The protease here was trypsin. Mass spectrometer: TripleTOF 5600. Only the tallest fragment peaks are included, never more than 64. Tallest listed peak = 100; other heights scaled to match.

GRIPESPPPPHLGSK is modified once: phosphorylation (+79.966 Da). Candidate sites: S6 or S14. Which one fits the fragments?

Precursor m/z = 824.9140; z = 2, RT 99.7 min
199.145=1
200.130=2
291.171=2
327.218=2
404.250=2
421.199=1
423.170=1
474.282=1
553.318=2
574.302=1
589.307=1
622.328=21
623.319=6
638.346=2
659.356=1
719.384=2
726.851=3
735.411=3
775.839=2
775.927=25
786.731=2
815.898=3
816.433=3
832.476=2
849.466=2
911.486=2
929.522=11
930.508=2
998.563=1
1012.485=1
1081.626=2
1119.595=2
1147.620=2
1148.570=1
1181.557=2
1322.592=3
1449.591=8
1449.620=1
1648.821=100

The modification must be on S6, not on S14, to fit y3 at 291.171, y7 at 735.411 and y9 at 929.522. site: S6 | peptide: GRIPES[+79.9663]PPPPHLGSK.

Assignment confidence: 0.99
Fragment ions: 291.171: y3; 327.218: b3; 404.250: y4; 553.318: b5; 574.302: b11-H3PO4^2; 622.328: b6-H3PO4; 659.356: b13-H3PO4^2; 719.384: b7-H3PO4; 735.411: y7; 775.927: parent-H3PO4^2; 815.898: parent-H2O^2; 816.433: b8-H3PO4; 832.476: y8; 929.522: y9; 998.563: y10-H3PO4; 1147.620: b11-H3PO4; 1322.592: y12; 1648.821: parent